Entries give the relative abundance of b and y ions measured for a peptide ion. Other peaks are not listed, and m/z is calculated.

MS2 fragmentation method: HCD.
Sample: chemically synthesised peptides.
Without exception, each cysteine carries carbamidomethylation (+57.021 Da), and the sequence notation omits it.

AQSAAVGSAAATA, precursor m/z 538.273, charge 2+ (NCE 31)
```
200.1030(24) b2
262.1397(65) y3
287.1350(31) b3
333.1768(19) y4
358.1721(44) b4
404.2140(11) y5
429.2092(100) b5
528.2776(100) b6
548.2675(27) y7
585.2991(24) b7
647.3359(23) y8
672.3311(37) b8
743.3682(45) b9
814.4053(47) b10
```

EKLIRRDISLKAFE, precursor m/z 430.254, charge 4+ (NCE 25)
```
148.0604(100) y1
295.1288(20) y2
487.6243(80) y12 3+
524.3191(40) b13 3+
530.3226(40) y13 3+
```

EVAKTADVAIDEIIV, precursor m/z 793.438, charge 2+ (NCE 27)
```
229.1183(18) b2
231.1703(61) y2
300.1554(13) b3
344.2544(3) y3
407.7189(3) b8 2+
428.2504(3) b4
443.2375(23) b9 2+
499.7795(27) b10 2+
529.2980(4) b5
557.2930(73) b11 2+
600.3351(5) b6
621.8143(100) b12 2+
678.3563(19) b13 2+
715.3621(10) b7
814.4305(21) b8
885.4677(46) b9
998.5517(35) b10
1113.5786(14) b11
1242.6212(80) b12
1355.7053(37) b13
```

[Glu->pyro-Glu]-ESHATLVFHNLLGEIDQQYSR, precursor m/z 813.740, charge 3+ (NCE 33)
```
175.1190(6) y1
262.1510(4) y2
336.1302(35) b3
407.1674(18) b4
425.2143(5) y3
502.7511(29) b9 2+
508.2150(21) b5
553.2729(5) y4
559.7725(100) b10 2+
616.3146(26) b11 2+
621.2991(16) b6
672.8566(3) b12 2+
681.3315(28) y5
701.3673(3) b13 2+
720.3675(25) b7
765.8886(2) b14 2+
786.8919(5) y13 2+
796.3584(19) y6
860.4261(3) y14 2+
867.4359(21) b8
909.4424(14) y7
909.9603(1) y15 2+
966.5023(1) y16 2+
1004.4948(4) b9
1017.0262(3) y17 2+
1038.4851(7) y8
1052.5447(1) y18 2+
1095.5065(60) y9
1118.5377(2) b10
1208.5906(38) y10
1231.6218(2) b11
1321.6747(14) y11
1435.7175(13) y12
1572.7765(2) y13
```

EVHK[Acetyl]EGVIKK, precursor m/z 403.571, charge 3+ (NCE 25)
```
147.1128(38) y1
194.6496(12) y3 2+
229.1183(2) b2
244.1838(3) y4 2+
272.6945(26) y5 2+
275.2078(20) y2
337.2158(2) y6 2+
366.1772(3) b3
388.2918(83) y3
422.2686(46) y7 2+
487.3603(17) y4
490.7980(100) y8 2+
531.8007(24) b9 2+
540.3322(16) y9 2+
544.3817(34) y5
665.3253(3) b5
722.3468(9) b6
821.4152(5) b7
843.5298(3) y7
```

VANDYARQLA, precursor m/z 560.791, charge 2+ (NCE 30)
```
171.1128(64) b2
203.1390(10) y2
285.1557(13) b3
395.6957(3) b7 2+
400.1827(23) b4
459.7250(15) b8 2+
475.7382(3) y8 2+
487.2987(18) y4
511.2567(3) y9 2+
516.2671(7) b9 2+
558.3358(48) y5
634.2831(3) b6
721.3992(57) y6
790.3842(11) b7
836.4261(44) y7
918.4428(24) b8
950.4690(100) y8
1021.5061(43) y9
1031.5269(4) b9
```

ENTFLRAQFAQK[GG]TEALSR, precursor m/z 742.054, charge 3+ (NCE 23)
```
175.1190(9) y1
244.0928(12) b2
262.1510(15) y2
345.1405(12) b3
375.2350(12) y3
446.2722(23) y4
459.7538(36) y7 2+
480.7485(8) b8 2+
523.7831(28) y8 2+
554.2827(17) b9 2+
559.3016(37) y9 2+
575.3148(32) y5
589.8013(13) b10 2+
632.8359(29) y10 2+
653.8306(9) b11 2+
676.3624(100) y6
696.8651(4) y11 2+
732.3837(18) y12 2+
761.3940(14) b6
774.8995(48) b12 2+
810.4343(31) y13 2+
825.4233(9) b13 2+
832.4312(8) b7
866.9763(36) y14 2+
889.9446(10) b14 2+
918.5003(46) y7
925.4632(8) b15 2+
940.5105(45) y15 2+
960.4897(27) b8
982.0052(10) b16 2+
991.0343(56) y16 2+
1046.5588(31) y8
1048.0558(5) y17 2+
1107.5582(21) b9
1117.5961(17) y9
1178.5953(29) b10
1264.6644(6) y10
1306.6538(20) b11
```

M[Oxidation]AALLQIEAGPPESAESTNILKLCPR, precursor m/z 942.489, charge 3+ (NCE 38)
```
175.1190(14) y1
219.0798(100) b2
272.1717(17) y2
290.1169(77) b3
403.2010(25) b4
432.2024(22) y3
516.2850(10) b5
545.2864(23) y4
644.3436(5) b6
673.3814(21) y5
744.8956(2) y13 2+
757.4277(2) b7
786.4655(24) y6
857.9432(10) y15 2+
899.5495(8) y7
906.4697(25) y16 2+
934.9803(3) y17 2+
957.5074(2) b9
1013.5925(12) y8
1114.6401(12) y9
1201.6721(24) y10
1330.7147(15) y11
1401.7518(11) y12
1488.7839(15) y13
1617.8265(3) y14
1714.8793(15) y15
1811.9320(5) y16
1868.9535(3) y17
1939.9906(3) y18
```

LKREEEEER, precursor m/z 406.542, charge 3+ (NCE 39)
```
175.1190(93) y1
304.1616(78) y2
433.2041(29) y3
488.7202(37) y7 2+
552.7676(100) y8 2+
562.2467(22) y4
691.2893(6) y5
820.3319(22) y6
```